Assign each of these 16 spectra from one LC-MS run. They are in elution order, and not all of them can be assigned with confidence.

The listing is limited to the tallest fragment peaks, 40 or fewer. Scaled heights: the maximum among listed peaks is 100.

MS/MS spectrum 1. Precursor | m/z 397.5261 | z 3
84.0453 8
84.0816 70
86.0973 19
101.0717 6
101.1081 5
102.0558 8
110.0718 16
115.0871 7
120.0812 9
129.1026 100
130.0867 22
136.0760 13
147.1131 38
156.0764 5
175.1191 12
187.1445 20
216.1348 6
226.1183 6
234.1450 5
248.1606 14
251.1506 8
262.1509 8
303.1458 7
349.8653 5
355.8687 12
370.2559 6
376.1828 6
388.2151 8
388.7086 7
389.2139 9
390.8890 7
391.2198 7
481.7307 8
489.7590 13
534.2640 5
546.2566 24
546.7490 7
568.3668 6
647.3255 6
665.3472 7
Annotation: no assignments
Possible peptides: not identified

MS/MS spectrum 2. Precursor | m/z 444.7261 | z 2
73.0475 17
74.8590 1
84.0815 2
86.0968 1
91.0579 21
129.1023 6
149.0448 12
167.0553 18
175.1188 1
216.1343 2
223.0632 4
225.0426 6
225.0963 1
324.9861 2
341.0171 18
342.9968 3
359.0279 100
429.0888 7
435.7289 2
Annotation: no assignments
Possible peptides: unassigned

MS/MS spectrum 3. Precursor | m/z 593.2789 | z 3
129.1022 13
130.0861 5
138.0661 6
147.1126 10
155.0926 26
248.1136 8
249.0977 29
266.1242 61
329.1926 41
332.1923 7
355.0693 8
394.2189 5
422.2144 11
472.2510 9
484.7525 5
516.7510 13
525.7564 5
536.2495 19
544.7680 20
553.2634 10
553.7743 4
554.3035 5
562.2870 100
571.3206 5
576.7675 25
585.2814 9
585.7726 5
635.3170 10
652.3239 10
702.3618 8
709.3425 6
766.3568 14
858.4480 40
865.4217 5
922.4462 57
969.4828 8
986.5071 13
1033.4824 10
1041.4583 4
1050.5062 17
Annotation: no assignments
Possible peptides: no peptide assigned

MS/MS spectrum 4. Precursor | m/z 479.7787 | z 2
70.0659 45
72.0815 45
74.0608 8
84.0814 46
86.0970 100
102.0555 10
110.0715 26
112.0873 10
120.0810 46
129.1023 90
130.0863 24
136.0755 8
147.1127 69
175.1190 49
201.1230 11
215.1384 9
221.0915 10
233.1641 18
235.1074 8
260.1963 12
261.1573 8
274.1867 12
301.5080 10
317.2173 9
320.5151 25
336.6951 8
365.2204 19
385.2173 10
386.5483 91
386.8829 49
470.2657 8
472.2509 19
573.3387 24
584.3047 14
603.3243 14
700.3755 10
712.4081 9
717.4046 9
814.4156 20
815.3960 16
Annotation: no assignments
Possible peptides: no peptide assigned

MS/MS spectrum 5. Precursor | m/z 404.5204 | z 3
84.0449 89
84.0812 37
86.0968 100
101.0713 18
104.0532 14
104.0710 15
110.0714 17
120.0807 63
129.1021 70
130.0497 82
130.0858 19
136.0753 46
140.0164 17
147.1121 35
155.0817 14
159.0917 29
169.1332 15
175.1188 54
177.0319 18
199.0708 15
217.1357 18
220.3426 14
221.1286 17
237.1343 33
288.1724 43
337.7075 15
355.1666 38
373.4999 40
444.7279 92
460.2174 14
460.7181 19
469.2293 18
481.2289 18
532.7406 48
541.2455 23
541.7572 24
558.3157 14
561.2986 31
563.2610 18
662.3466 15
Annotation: no assignments
Possible peptides: unknown

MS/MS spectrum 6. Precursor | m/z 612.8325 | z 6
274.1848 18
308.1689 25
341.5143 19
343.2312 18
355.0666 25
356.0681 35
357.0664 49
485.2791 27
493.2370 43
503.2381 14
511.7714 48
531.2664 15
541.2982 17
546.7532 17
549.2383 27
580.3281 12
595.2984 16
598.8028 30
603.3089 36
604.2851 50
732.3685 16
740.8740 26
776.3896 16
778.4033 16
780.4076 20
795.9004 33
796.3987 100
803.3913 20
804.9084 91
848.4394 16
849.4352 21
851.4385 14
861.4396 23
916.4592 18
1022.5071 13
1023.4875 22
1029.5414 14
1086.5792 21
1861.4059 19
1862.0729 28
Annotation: no assignments
Possible peptides: no reliable match

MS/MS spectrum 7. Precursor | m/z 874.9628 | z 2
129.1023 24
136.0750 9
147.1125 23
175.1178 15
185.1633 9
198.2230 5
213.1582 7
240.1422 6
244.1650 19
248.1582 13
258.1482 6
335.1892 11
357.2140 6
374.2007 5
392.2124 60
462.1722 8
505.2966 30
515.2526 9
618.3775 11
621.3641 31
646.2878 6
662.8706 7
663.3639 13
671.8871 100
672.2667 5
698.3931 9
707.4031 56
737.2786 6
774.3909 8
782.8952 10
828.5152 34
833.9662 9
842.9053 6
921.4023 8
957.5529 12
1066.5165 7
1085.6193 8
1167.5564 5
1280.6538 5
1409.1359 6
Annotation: no assignments
Possible peptides: unknown

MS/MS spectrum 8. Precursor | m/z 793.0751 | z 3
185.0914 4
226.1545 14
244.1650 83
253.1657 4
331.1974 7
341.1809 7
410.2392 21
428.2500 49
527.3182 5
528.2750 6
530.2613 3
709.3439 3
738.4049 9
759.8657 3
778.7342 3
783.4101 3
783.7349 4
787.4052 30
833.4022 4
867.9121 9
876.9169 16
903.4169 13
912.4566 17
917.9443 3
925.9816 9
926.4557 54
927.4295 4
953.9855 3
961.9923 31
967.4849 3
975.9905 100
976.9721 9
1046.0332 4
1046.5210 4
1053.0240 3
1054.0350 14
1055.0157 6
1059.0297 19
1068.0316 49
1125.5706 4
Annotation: no assignments
Possible peptides: no peptide assigned

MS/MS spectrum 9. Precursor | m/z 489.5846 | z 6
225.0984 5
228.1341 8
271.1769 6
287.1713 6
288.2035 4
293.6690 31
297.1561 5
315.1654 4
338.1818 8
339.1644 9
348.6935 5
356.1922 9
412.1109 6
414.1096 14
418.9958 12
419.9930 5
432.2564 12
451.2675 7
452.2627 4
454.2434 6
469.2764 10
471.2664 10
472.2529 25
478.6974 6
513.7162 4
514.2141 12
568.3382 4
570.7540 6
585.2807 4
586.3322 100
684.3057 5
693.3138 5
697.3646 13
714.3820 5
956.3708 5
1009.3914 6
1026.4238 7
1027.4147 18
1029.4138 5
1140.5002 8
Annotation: no assignments
Possible peptides: none found

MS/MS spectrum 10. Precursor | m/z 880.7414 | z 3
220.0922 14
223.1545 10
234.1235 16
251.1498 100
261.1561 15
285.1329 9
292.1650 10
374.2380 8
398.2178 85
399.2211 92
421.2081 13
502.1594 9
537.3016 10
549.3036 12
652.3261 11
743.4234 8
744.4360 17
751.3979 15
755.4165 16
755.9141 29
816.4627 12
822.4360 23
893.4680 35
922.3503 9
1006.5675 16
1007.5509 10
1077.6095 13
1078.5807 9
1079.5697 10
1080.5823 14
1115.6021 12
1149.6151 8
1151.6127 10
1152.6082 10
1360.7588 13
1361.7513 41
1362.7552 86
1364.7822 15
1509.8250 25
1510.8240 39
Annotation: no assignments
Possible peptides: unknown

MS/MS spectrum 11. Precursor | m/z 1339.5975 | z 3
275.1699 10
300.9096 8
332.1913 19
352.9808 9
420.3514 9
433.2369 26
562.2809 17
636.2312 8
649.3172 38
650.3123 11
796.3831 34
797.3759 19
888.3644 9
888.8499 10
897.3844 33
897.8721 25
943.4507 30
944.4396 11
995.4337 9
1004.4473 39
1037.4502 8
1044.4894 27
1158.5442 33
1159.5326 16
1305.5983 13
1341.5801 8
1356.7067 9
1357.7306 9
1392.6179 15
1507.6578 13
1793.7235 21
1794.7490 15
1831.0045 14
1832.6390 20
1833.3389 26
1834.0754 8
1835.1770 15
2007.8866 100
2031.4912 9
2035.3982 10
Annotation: no assignments
Possible peptides: not identified

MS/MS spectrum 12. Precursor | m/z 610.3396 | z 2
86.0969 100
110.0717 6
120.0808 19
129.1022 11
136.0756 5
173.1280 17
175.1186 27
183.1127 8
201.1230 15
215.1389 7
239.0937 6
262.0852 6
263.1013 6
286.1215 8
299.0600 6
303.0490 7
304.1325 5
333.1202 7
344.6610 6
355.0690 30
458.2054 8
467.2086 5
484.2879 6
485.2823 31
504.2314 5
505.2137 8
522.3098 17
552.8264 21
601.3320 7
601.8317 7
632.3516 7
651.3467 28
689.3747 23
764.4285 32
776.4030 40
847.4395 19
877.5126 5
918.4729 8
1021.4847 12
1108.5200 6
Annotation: no assignments
Possible peptides: unidentified

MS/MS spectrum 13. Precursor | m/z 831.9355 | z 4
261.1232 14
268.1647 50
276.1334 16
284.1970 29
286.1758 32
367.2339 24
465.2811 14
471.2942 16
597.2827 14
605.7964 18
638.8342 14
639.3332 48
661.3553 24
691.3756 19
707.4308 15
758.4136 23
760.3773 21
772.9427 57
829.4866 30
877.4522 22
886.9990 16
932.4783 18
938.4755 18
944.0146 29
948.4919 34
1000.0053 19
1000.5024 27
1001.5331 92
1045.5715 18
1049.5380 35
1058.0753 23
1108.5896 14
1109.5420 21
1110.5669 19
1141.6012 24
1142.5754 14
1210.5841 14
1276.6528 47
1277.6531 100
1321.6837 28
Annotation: no assignments
Possible peptides: no reliable match

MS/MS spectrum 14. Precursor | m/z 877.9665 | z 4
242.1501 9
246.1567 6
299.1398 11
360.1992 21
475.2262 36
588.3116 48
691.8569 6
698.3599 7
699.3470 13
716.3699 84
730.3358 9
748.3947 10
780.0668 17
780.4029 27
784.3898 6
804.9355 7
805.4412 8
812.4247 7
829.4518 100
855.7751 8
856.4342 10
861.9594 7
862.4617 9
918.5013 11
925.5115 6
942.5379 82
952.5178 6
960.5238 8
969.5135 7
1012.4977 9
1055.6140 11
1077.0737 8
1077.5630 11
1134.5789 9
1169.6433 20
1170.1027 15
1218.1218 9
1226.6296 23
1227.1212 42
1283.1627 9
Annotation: no assignments
Possible peptides: no peptide assigned

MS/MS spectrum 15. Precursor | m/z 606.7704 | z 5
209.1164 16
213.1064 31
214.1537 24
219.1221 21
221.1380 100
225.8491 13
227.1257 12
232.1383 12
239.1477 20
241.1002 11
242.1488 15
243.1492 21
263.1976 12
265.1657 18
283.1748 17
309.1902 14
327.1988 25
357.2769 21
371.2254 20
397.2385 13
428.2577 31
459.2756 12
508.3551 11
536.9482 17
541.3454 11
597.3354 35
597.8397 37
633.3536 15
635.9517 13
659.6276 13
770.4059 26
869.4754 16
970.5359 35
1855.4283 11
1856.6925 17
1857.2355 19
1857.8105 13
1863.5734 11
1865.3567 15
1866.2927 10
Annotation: no assignments
Possible peptides: none found

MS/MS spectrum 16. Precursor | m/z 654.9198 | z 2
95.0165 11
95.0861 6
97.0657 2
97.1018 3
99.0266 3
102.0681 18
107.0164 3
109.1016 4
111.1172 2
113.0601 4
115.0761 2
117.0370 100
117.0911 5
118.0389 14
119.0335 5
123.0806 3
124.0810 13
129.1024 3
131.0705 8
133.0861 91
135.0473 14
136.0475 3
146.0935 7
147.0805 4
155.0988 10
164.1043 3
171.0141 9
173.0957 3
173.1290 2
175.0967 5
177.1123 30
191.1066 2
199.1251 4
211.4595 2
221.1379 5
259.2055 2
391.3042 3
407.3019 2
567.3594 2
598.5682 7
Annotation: no assignments
Possible peptides: not identified

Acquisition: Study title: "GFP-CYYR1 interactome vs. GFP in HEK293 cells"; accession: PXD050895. The sample material stems from Homo sapiens. Experimental condition: strain: HEK293; material: cell lysate; extract: GFP-Trap affinity pull-down. For digestion, trypsin was used. The instrument in this experiment was Q Exactive HF-X; ions were fragmented by HCD.